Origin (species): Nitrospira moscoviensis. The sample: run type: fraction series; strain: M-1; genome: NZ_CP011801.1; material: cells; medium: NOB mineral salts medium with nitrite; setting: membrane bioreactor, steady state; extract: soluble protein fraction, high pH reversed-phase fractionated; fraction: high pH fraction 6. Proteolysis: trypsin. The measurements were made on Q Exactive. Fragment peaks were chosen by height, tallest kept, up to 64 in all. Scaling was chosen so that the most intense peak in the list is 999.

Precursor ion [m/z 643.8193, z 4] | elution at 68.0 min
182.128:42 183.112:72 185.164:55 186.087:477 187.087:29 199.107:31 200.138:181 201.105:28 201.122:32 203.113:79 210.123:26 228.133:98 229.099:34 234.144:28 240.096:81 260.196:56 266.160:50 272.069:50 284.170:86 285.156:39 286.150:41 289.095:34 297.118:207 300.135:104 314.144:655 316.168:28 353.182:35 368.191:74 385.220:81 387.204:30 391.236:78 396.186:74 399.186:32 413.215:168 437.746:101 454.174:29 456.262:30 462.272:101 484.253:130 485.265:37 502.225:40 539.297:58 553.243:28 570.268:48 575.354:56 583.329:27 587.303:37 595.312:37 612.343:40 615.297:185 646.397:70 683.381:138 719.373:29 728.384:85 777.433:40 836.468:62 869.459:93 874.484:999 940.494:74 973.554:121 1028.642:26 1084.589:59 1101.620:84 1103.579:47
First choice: QC(+57.02)VTVKPTYSAAYYAWAQSLHK 90%
Modifications: carbamidomethylation on C2; Error: -3.9 ppm; Intensity explained: 11%; Observed mass: 2571.248 Da
Assigned peaks: 683.381 (y6) | 869.459 (y7) | 284.170 (y2) | 940.494 (y8) | 266.160 (y2-H2O) | 272.069 (b2-NH3) | 570.268 (b5-H2O) | 612.343 (y5) | 595.312 (y5-NH3) | 289.095 (b2)
Probably co-isolated: GQQVPMALAMLK/2 at m/z 643.85, with 186.087 (b2) | 260.196 (y2) | 314.144 (b3) | 391.236 (y3) | 413.215 (b4) | 462.272 (y4) | 575.354 (y5) | 646.397 (y6) | 777.433 (y7) | 874.484 (y8) | 973.554 (y9)